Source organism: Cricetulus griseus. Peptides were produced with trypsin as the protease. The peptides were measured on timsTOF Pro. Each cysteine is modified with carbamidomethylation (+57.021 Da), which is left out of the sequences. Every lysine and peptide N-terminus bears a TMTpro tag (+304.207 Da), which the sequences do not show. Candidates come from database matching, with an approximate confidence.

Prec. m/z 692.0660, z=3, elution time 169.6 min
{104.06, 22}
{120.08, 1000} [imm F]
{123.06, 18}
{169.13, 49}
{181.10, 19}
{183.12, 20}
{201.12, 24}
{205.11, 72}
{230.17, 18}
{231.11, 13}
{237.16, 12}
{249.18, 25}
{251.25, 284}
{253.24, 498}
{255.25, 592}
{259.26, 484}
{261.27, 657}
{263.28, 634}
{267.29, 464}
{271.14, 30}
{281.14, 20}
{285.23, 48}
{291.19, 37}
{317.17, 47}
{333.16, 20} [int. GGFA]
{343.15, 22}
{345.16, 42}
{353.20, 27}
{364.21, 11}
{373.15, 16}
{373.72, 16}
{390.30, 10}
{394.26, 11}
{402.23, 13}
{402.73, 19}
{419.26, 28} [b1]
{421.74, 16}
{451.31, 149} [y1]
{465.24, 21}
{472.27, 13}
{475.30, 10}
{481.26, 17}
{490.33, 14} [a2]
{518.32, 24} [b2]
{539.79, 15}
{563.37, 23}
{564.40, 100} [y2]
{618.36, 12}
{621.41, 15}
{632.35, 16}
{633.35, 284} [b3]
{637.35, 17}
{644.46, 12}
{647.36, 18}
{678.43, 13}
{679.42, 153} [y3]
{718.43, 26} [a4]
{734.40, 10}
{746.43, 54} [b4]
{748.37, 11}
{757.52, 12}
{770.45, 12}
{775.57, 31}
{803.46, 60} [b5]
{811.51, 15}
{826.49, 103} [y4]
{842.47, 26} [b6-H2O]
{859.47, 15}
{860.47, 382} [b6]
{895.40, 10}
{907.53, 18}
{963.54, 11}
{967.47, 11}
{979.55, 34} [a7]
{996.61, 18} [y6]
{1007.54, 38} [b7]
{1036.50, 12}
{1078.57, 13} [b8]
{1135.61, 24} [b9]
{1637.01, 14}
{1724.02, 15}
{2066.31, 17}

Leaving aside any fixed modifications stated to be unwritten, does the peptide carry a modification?
No.

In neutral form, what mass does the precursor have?
Applying (m/z − 1.00728) × 3 yields 2073.176 Da.

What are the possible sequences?
NVDLGGFAGLFDLK
Match confidence: high, 99%
Runners-up: nothing close

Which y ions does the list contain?
y1, y2, y3, y4 and y6.

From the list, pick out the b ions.
b1, b2, b3, b4, b5, b6, b7, b8 and b9.

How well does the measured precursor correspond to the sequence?
Expected m/z 692.0658; deviation +0.3 ppm.

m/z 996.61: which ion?
Ion y6 is the peak at m/z 996.61: the last 6 residues (GLFDLK), charge 1+.